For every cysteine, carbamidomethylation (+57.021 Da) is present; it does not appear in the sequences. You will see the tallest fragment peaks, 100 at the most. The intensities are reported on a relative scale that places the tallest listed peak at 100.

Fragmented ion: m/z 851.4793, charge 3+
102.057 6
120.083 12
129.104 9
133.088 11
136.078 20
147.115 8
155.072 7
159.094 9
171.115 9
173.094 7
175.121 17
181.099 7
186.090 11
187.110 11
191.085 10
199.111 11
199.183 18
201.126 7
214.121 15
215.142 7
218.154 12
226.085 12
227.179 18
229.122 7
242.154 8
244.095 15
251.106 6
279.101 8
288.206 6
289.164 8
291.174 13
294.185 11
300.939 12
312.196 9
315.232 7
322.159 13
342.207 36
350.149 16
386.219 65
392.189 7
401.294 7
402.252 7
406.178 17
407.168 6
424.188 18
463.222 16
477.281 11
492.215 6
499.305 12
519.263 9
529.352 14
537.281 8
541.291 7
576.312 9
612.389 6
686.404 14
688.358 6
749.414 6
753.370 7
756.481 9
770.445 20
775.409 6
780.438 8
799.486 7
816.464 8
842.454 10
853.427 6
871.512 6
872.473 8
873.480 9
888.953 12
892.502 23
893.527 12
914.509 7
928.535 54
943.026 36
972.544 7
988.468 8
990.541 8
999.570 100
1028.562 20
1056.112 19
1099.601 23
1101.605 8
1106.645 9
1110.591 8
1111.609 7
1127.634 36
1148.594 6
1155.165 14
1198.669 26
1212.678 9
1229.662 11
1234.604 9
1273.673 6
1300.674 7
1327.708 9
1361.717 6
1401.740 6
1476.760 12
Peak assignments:
* 147.12 = y(1) +K
* 218.15 = y(2) +A
* 780.44 = y(7)
* 893.53 = y(8) +I
* 1273.67 = y(11) +N(deam)HQ
* 892.50 = y(16) 2+
* 943.03 = y(17) 2+ +T
* 999.57 = y(18) 2+ +L
* 1056.11 = y(19) 2+ +I
* 1106.65 = y(20) 2+ +T
* 1155.17 = y(21) 2+ +P
* 770.45 = y(21) 3+
* 244.10 = b(2) +EN
* 129.10 = y(1)-H2O
* 201.13 = y(2)-NH3
* 226.09 = b(2)-H2O
* 424.19 = b(4)-H2O
* 102.06 = a(1)
* 242.15 = int. AVA
* 294.19 = int. PTI-H2O
* 312.20 = int. PTI
* 342.21 = int. LIN(deam)
* 136.08 = imm Y
Rank 1: ENPTILTGINLIN(deam)HQITYQAVAK
Probability correct: 0.70
Runners-up: ENPTILTGINLINHQ(deam)ITYQAVAK (0.10); ENPTILTGIN(deam)LINHQITYQAVAK (0.05)
From protein: Alanine dehydrogenase (ald, A0AAW9JKQ8)
Position in protein: 335-357
Species: Carnobacterium maltaromaticum

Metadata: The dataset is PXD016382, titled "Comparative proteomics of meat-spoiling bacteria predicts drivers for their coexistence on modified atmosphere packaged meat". Recorded for this sample: material: bacterial cells; medium: meat simulation medium; time: exponential growth phase. Enzymatic digestion was performed using trypsin. Spectra from Q Exactive HF-X, fragmentation method HCD.